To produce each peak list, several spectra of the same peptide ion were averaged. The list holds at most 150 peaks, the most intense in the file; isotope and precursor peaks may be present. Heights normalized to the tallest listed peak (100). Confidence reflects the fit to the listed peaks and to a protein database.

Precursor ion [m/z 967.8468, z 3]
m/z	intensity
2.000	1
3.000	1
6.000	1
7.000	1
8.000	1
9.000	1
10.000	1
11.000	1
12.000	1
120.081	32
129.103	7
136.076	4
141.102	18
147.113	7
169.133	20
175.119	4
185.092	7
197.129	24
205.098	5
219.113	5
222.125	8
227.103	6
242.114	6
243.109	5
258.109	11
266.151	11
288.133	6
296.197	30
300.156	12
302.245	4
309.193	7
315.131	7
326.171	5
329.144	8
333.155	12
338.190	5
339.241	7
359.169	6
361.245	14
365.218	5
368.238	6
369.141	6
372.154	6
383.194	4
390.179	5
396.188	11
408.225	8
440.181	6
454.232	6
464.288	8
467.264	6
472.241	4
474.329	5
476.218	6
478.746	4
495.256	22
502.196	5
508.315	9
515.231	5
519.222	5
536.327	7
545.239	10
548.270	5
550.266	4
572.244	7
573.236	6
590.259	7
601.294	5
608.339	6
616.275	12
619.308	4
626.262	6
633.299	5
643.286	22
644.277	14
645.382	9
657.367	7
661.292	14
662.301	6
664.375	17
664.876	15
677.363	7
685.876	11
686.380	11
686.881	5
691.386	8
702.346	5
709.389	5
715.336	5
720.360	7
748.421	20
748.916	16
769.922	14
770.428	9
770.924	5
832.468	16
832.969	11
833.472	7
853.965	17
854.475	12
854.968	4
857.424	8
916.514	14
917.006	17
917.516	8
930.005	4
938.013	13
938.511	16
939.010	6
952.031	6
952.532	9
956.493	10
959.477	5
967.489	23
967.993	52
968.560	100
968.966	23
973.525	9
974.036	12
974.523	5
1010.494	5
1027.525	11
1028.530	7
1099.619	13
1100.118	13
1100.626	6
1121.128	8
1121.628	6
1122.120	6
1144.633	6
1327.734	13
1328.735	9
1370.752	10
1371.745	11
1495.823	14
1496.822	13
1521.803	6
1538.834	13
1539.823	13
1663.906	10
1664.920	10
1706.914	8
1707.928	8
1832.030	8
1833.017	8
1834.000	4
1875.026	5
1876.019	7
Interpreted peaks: y1 +K at 147.113, y3 +TL at 361.245, y4 +F at 508.315, y5 +H at 645.382, y9 at 1144.633, y11 +PE at 1370.752, y11++ at 685.876, y13 +PA at 1538.834, y13++ at 769.922, y15 +PA at 1706.914, y15++ at 853.965, y17 +PA at 1875.026, y17++ at 938.013, y18++ +A at 973.525, y21++ +PVV at 1121.128, b2 +FG at 205.098, b3 +Q at 333.155, b4 +G at 390.179, b5 +E at 519.222, b6 +A at 590.259, b7 +A at 661.292, b9 +PV at 857.424, b10 +V at 956.493, b11 +A at 1027.525, y1-H2O at 129.103, y11-NH3++ at 677.363, y13-NH3 at 1521.803, b5-NH3 at 502.196, b6-H2O at 572.244, b6-NH3 at 573.236, b7-H2O at 643.286, b7-NH3 at 644.277, b11-NH3 at 1010.494, a7 at 633.299, int(GQG) at 243.109, int(GEA) at 258.109, int(PAP) at 266.151, int(PVV) at 296.197, int(QGE) at 315.131, int(PEV) at 326.171, int(GEAA) at 329.144, int(GQGE) at 372.154, int(PEVQ) at 454.232, int(PVVAP) at 464.288, imm. F at 120.081, b7 isotope at 662.301, y11++ isotope at 686.380, y11++ 2nd isotope at 686.881, y13++ isotope at 770.428, y13++ 2nd isotope at 770.924, y15++ isotope at 854.475, y15++ 2nd isotope at 854.968, y17++ isotope at 938.511, y17++ 2nd isotope at 939.010, y18++ isotope at 974.036, y18++ 2nd isotope at 974.523, b11 isotope at 1028.530, y21++ isotope at 1121.628, y21++ 2nd isotope at 1122.120, y11 isotope at 1371.745, y13 isotope at 1539.823, y15 isotope at 1707.928, y17 isotope at 1876.019
Suggested sequence: FGQGEAAPVVAPAPAPAPEVQTK[Carbamyl]HFTLK
Certainty: 99%
Molecular formula: C133H205N35O38
Bonds covered: 17 of 27

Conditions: Source species: Escherichia coli. For these spectra the fragmentation method was HCD.